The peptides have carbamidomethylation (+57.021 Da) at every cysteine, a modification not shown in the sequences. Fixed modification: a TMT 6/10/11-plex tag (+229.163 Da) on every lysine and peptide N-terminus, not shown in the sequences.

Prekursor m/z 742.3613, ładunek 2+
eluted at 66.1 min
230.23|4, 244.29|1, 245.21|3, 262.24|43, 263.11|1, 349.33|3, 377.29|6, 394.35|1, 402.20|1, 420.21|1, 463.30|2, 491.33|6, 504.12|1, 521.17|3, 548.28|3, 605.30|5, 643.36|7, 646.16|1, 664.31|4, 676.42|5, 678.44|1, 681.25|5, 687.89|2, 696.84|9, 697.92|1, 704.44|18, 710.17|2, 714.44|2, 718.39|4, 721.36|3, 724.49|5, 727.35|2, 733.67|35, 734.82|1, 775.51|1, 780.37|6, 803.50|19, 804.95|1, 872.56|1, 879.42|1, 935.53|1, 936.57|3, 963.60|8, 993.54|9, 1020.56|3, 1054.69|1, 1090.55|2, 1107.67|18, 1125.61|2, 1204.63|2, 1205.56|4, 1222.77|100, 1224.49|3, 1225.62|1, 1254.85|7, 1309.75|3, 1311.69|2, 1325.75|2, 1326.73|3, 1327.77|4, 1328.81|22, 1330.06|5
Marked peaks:
* 262.24 = y_2 +SR
* 521.17 = y_5 +GSD
* 681.25 = y_6 +C
* 780.37 = y_7 +V
* 936.57 = y_9 +GV
* 993.54 = y_10 +G
* 491.33 = b_2 +FN
* 548.28 = b_3 +G
* 605.30 = b_4 +G
* 704.44 = b_5 +V
* 803.50 = b_6 +V
* 963.60 = b_7 +C
* 1020.56 = b_8 +G
* 1222.77 = b_10 +SD
* 1309.75 = b_11 +S
* 245.21 = y_2-NH3
* 664.31 = y_6-NH3
* 1204.63 = b_10-H2O
* 1205.56 = b_10-NH3
* 349.33 = a_1
* 676.42 = a_5
* 1107.67 = b_9 or y_11
* 733.67 = precursor-H2O++
Sequence: FNGGVVCGSDSR, 99%
Calculated monoisotopic mass: 1482.7088 Da
Precursor error: -0.5 ppm
Source protein: proteasome endopeptidase complex (PAPYR_6527, A0ABQ8UHD8)
Position in protein: 32-43
Species: Paratrimastix pyriformis
Precursor neutral mass: 1482.708 Da
Order not fixed by the main ion series: F1-N2, S9-D10

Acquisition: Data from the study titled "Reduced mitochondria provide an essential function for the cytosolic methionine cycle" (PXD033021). Species: Paratrimastix pyriformis. Sample conditions: material: cells; tmt channels: differential centrifugation subcellular fractions (LOPIT). The enzyme used for digestion was trypsin. MS/MS on Orbitrap Fusion, fragmentation by CID. Expect fragment mass errors of up to 0.5 m/z.